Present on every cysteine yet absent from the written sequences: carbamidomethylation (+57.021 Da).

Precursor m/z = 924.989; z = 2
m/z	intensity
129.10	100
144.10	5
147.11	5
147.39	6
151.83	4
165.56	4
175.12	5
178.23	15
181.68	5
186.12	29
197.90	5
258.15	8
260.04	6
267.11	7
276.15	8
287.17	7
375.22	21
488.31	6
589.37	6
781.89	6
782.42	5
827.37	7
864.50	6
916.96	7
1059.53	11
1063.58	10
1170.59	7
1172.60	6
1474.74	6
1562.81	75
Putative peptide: TGKPDSSLAQQFTIVEK (fairly high)
PTMs: none
Formula: C81H133N21O28
Calculated mass: 1847.9629 Da
Matched intensity: 64%
Bond coverage: 7 of 16
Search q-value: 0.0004
Order taken from the database: T1-K3, P4-L8, A9-Q10, Q11-T13
Ion assignments: y(1)-H2O at 129.10 | y(1) at 147.11 | y(2)-H2O at 258.15 | y(2) at 276.15 | b(3) at 287.17 | y(3) at 375.22 | y(4) at 488.31 | y(7) at 864.50 | y(9) at 1063.58 | b(14) at 1474.74 | y(14) at 1562.81

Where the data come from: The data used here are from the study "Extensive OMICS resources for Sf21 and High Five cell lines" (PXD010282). Species listed for the study: Spodoptera frugiperda and Trichoplusia ni. The sample: strain: High Five; material: cells; extract: tryptic peptides, high pH reversed-phase prefractionated; method: MaxQuant Andromeda peak list, HCD FTMS. Proteins were subjected to digestion with trypsin. Fragments with a clear isotope pattern were recalculated as singly charged ions.